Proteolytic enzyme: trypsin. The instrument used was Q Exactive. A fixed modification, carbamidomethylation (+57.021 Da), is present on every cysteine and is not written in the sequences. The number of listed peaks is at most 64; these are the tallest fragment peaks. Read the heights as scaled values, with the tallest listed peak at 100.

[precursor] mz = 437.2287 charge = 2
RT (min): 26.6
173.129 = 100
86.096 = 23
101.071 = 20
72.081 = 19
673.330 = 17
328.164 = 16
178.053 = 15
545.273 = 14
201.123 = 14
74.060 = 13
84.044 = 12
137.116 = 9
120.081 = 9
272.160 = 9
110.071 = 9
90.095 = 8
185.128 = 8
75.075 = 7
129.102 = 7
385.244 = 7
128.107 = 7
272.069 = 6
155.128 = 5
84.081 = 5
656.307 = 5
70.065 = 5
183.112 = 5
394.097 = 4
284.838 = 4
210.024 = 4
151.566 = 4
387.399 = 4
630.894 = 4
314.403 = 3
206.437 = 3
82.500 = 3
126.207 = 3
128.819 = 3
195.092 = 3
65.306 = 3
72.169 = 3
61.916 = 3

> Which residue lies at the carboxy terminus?
Residue: arginine (R).

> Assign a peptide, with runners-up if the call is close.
{"TVQCLSR[+10.0083]": "99%"}

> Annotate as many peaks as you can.
185.128 y1, 272.160 y2, 385.244 y3, 545.273 y4, 673.330 y5, 201.123 b2, 656.307 y5-NH3, 328.164 y5-H2O++, 183.112 b2-H2O, 74.060 a1, 173.129 a2, 72.081 Imm-V, 84.044 Imm-Q-NH3, 86.096 Imm-L/I, 101.071 Imm-Q

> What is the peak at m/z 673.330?
m/z: 673.330 | Ion: y5 | Description: the last 5 residues (QCLSR), charge 1+

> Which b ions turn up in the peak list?
b2.

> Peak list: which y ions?
y1, y2, y3, y4 and y5.